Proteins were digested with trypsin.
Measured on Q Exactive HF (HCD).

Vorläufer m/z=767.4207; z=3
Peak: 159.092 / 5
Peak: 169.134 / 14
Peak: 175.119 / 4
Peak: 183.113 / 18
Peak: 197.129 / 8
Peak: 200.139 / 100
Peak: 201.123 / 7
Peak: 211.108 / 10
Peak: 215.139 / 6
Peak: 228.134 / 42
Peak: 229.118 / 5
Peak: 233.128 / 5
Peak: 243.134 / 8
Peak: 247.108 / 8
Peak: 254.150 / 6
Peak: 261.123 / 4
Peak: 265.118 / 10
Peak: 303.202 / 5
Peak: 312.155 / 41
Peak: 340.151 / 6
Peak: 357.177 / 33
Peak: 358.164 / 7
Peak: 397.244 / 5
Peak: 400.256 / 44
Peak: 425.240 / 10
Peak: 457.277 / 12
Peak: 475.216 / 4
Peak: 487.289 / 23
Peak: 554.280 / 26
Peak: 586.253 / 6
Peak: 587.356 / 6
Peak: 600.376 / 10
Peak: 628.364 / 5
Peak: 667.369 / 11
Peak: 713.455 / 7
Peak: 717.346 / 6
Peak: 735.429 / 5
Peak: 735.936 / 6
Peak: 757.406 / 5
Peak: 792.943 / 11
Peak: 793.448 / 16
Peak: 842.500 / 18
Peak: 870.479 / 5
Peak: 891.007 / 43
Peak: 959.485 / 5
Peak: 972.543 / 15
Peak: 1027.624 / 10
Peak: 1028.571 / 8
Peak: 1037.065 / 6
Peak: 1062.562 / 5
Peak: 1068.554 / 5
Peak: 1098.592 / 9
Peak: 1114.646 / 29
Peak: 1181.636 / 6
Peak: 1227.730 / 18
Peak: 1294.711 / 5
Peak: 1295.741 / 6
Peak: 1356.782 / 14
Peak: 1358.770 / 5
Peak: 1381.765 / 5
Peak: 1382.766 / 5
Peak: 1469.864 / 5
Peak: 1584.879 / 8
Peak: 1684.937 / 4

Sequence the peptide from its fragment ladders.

The precursor m/z of 767.4207 at charge 3+ translates to a neutral mass of 2299.240 Da.

y ladder as read from the C-terminus, with water plus a proton (19.018) as the base:
y? 303.202: +284.184 = a gap consistent with K + R
y? 400.256: +97.054 = P
y? 487.289: +87.033 = S
y? 600.376: +113.087 = L/I
y? 713.455: +113.079 = L/I
y? 842.500: +129.045 = E
y? 1027.624: +185.124 = K(+57.02)
y? 1114.646: +87.022 = S
y? 1227.730: +113.084 = L/I
y? 1356.782: +129.052 = E
y? 1469.864: +113.082 = L/I
y? 1584.879: +115.015 = D
From the last y ion up to MH+: 715.37 = a stretch that the mass alone does not identify

The b series goes from the N-terminus, and its starting value is a proton (1.007):
b2 228.134: +227.127 = a gap consistent with A + R, or L/I + N, or Q + V
b3 357.177: +129.043 = E

From b 357.177, y 1584.879 and the neutral mass: 359.20 = a stretch that the mass alone does not identify

That gives (227.127 Da)E(359.20 Da)DLELSK(+57.02)ELLSP(284.184 Da); these steps do not settle the rest. Read L as L or I.

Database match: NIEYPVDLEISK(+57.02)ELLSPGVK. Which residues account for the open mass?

- NI: calculated 227.127, observed 227.127
- YPV: calculated 359.185, observed 359.20
- GVK: calculated 284.185, observed 284.184
Calculated mass 2299.231 Da; observed 2299.240 Da.

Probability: 0.90
Interpreted peaks: {"200.139": "a2+", "400.256": "y4+", "891.007": "y16++", "228.134": "b2+", "312.155": "int. PVD", "357.177": "b3+", "1114.646": "y10+", "554.280": "int. PVDLE", "487.289": "y5+", "842.500": "y8+", "1227.730": "y11+", "183.113": "int. IS-H2O", "793.448": "y14++ M+1", "972.543": "y17++", "169.134": "int. PV-CO", "1356.782": "y12+", "667.369": "int. PVDLEI", "792.943": "y14++", "425.240": "int. PVDL", "211.108": "b2-NH3+", "600.376": "y6+", "1027.624": "y9+", "1584.879": "y14+", "197.129": "int. PV", "243.134": "int. IE", "713.455": "y7+", "201.123": "int. IS", "358.164": "int. DLE", "735.936": "y13++ M+1", "340.151": "b3-NH3+", "215.139": "int. IE-CO", "254.150": "int. PGV", "1037.065": "y18++", "1469.864": "y13+", "303.202": "y3+", "229.118": "int. DL", "735.429": "y13++", "1068.554": "b19-H2O++", "233.128": "int. YP-CO", "261.123": "int. YP", "475.216": "int. YPVD"}